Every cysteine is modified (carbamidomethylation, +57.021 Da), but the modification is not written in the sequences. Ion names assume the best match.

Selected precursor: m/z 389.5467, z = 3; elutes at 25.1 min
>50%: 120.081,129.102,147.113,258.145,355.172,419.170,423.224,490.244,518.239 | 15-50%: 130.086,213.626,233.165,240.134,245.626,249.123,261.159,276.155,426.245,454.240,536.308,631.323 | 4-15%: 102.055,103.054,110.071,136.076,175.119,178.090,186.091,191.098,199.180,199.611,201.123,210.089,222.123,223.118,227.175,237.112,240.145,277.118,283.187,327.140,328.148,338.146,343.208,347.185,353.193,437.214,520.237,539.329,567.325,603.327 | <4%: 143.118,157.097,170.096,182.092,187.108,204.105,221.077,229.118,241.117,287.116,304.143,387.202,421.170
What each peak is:
- y1 +K, 147.11
- y2 +E, 276.16
- y3 +F, 423.22
- y4 +L, 536.31
- b2 +M[+15.9949]R, 304.14
- b3 +D, 419.17
- b3 2+, 210.09
- b4 +V, 518.24
- b5 +I, 631.32
- y1-H2O, 129.10
- y1-NH3, 130.09
- y2-H2O, 258.15
- b2-CH4SO, 240.15
- b2-NH3, 287.12
- b3-CH4SO, 355.17
- b4-CH4SO, 454.24
- b5-CH4SO, 567.33
- a4, 490.24
- a5, 603.33
- internal IL-CO, 199.18
- internal IL, 227.18
- internal LF-CO, 233.17
- internal FE-CO, 249.12
- internal LF, 261.16
- internal FE, 277.12
- immonium E, 102.06
- immonium F, 120.08
Peptide call: M[+15.9949]RDVILFEK
Certainty: very strong, 99%
Competing matches: none
Modifications: oxidation on M1; Monoisotopic mass: 1165.6165 Da; Mass error: +1.5 ppm; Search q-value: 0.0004; Order not shown by the fragments: M1-R2

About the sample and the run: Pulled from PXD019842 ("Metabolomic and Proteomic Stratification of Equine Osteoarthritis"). Sampled organism(s): Equus caballus. Sample details: material: synovial fluid; extract: ProteoMiner depleted. Enzymatic digestion was performed using trypsin. Run on Q Exactive.